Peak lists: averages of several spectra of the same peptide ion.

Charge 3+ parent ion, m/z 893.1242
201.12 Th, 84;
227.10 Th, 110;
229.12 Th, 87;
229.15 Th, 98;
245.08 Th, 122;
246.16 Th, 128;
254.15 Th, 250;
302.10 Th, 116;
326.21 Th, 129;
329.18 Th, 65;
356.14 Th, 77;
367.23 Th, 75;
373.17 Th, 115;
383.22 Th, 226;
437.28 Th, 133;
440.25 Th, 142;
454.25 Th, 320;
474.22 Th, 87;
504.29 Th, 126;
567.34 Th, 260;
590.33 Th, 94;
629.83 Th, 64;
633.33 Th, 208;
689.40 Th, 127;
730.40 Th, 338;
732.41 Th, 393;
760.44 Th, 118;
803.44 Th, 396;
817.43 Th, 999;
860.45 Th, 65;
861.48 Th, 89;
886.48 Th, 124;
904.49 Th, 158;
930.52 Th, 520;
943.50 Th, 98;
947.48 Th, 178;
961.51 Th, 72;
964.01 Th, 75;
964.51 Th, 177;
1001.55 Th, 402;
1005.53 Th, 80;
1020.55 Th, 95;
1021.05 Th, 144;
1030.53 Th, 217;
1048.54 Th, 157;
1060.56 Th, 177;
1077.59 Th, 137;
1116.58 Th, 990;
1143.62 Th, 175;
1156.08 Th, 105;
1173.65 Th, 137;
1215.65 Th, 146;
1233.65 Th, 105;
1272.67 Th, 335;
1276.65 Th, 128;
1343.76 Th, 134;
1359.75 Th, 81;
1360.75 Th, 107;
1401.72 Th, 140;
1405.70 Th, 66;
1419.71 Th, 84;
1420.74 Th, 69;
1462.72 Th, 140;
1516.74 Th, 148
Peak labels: {"246.16": "y(2)", "383.22": "y(3)", "454.25": "y(4)", "567.34": "y(5)", "730.40": "y(6)", "817.43": "y(7)", "930.52": "y(8)", "1001.55": "y(9)", "1116.58": "y(10)", "1215.65": "y(11)", "1272.67": "y(12)", "1401.72": "y(13)", "1516.74": "y(14)", "1156.08": "y(22)^2", "254.15": "b(2)", "367.23": "b(3)", "504.29": "b(4)", "732.41": "b(6)", "803.44": "b(7)", "904.49": "b(8)", "961.51": "b(9)", "1048.54": "b(10)", "1276.65": "b(12)", "1405.70": "b(13)", "1462.72": "b(14)", "886.48": "b(8)-18", "943.50": "b(9)-18", "1030.53": "b(10)-18", "1143.62": "b(11)-18", "629.83": "b(12)-18^2", "1020.55": "a(10)", "201.12": "int. SL", "229.12": "int. EV", "245.08": "int. DE", "302.10": "int. DEG", "329.18": "int. VATG", "373.17": "int. GSLD"}
Leading candidate: (carb)-PLLHEVATGSLDEGVDALSYLAHAR (confidence 0.99)
Formula: C117H185N33O39
Monoisotopic mass: 2676.3507 Da
Organism: Escherichia coli
Stretches of unproven order: P1-L2, E5-V6, A24-R25

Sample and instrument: The sample comes from Escherichia coli. Fragmentation | HCD.